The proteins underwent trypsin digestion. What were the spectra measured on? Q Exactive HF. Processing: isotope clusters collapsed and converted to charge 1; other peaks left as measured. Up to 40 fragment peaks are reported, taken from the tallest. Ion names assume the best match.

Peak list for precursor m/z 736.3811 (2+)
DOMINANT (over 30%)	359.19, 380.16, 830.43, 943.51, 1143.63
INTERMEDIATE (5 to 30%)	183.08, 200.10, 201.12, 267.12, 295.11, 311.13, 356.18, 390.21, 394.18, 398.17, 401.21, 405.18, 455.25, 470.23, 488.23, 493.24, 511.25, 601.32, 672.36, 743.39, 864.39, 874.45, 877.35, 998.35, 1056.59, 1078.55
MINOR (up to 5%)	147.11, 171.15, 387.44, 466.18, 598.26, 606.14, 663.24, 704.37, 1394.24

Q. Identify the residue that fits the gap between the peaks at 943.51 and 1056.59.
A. A residue mass of 113.08, that of leucine or isoleucine (L/I), matches the observed gap of 113.08.

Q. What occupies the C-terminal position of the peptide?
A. The residue is lysine (K).

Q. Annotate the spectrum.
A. 147.11 y1, 183.08 b2-H2O, 200.10 internal-AQ, 201.12 internal-SL, 311.13 b3-H2O, 359.19 y3, 398.17 b4-H2O, 470.23 y4-H2O, 488.23 y4, 511.25 b5-H2O, 601.32 y5, 672.36 y6, 743.39 y7, 830.43 y8, 943.51 y9, 1056.59 y10, 1143.63 y11

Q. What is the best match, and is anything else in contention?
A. EAQSLISAAIEPDK [fairly confident]